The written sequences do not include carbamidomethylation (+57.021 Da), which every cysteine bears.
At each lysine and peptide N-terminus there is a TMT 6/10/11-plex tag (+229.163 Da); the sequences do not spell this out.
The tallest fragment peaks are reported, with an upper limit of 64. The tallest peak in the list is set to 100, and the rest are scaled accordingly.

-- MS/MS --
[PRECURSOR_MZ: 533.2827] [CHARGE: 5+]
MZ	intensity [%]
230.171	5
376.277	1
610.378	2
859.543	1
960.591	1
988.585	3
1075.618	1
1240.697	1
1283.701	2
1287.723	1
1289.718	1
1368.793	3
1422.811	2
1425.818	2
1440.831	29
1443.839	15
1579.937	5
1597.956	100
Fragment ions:
  230.171 whole tag
Potential peptides:
- VASETHSEGSEYEELPKRR - 60%
Neutral mass: 2661.377 Da

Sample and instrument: Sample source (organism): Homo sapiens. Conditions of this sample: strain: iPSC line with NKX2-1 GFP and SFTPC tdTomato reporters; material: iPSC-derived alveolar epithelial type 2 cells; genotype: doxycycline-inducible KRAS G12D in AAVS1; extract: whole proteome; tmt mix: doxycycline vs vehicle. Proteolysis: trypsin. Spectrometer: Q Exactive HF-X. The software merged each recognised isotope cluster into one peak at charge 1.